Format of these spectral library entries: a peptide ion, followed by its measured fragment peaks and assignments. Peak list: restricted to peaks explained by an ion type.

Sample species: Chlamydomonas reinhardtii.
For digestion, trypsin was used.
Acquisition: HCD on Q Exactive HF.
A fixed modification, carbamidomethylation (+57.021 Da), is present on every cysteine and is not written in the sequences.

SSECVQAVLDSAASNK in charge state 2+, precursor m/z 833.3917
101.071 26 (Imm-Q)
102.055 26 (Imm-E)
129.102 36 (y1-H2O)
133.043 27 (Imm-C(cam))
147.076 29 (a2)
147.112 25 (y1)
157.061 22 (b2-H2O)
175.071 26 (b2)
230.115 55 (internal SAA)
261.156 40 (y2)
286.104 66 (b3-H2O)
299.171 19 (internal VQA)
304.113 16 (b3)
348.187 59 (y3)
377.115 25 (internal SEC)
388.164 23 (internal CVQ)
419.223 40 (y4)
464.146 42 (b4)
490.259 23 (y5)
563.214 17 (b5)
577.292 70 (y6)
692.318 58 (y7)
805.402 100 (y8)
904.472 87 (y9)
975.513 97 (y10)
1086.534 45 (y11-NH3)
1103.566 62 (y11)
1202.617 33 (y12)
Confidence in the match: very high

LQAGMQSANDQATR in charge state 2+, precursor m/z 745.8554
101.071 14 (Imm-Q)
104.053 16 (Imm-M)
158.093 4 (y1-NH3)
172.108 5 (internal QA-CO)
175.119 27 (y1)
200.103 10 (internal QA)
214.155 8 (a2)
216.098 40 (internal QS)
225.123 29 (b2-NH3)
242.150 100 (b2)
257.124 7 (internal QAG)
260.106 17 (internal MQ)
276.166 10 (y2)
313.187 20 (b3)
317.127 4 (internal GMQ)
347.204 10 (y3)
353.181 7 (b4-NH3)
370.210 9 (b4)
388.164 10 (internal QAGM)
458.236 5 (y4-NH3)
475.262 38 (y4)
486.727 5 (y9-H2O²⁺)
590.290 9 (y5)
680.306 9 (y13-H2O²⁺)
704.332 18 (y6)
775.370 24 (y7)
862.401 63 (y8)
972.446 7 (y9-H2O)
973.436 21 (y9-NH3)
990.460 34 (y9)
1121.500 14 (y10)
1178.524 43 (y11)
1232.528 9 (y12-NH3)
1249.561 86 (y12)
1360.596 5 (y13-NH3)
Confidence in the match: very high

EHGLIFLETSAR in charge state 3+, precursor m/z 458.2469
102.055 61 (a1)
110.071 9 (Imm-H)
112.087 9 (Imm-R-NH3)
120.081 100 (Imm-F)
158.092 15 (y1-NH3)
175.119 76 (y1)
229.130 8 (y2-NH3)
246.156 8 (y2)
249.099 8 (b2-H2O)
267.109 14 (b2)
306.121 10 (b3-H2O)
324.131 20 (b3)
333.189 27 (y3)
409.220 10 (a4)
419.205 17 (b4-H2O)
434.236 62 (y4)
437.215 25 (b4)
522.305 8 (a5)
545.268 22 (y5-H2O)
550.296 29 (b5)
563.280 53 (y5)
676.360 21 (y6)
697.368 31 (b6)
Confidence in the match: very high

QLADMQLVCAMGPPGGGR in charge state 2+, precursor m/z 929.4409
175.119 86 (y1)
214.155 57 (a2)
242.150 47 (b2)
260.107 25 (internal AMG)
313.187 22 (b3)
375.133 20 (internal DMQ)
410.202 29 (b4-H2O)
411.187 64 (b4-NH3)
540.291 53 (y6)
597.313 79 (y7)
670.285 24 (b6-NH3)
728.352 31 (y8)
783.366 29 (b7-NH3)
799.388 31 (y9)
920.436 22 (p-H2O²⁺)
959.418 100 (y10)
1058.489 76 (y11)
1171.566 50 (y12)
1299.624 32 (y13)
1430.663 20 (y14)
Confidence in the match: very high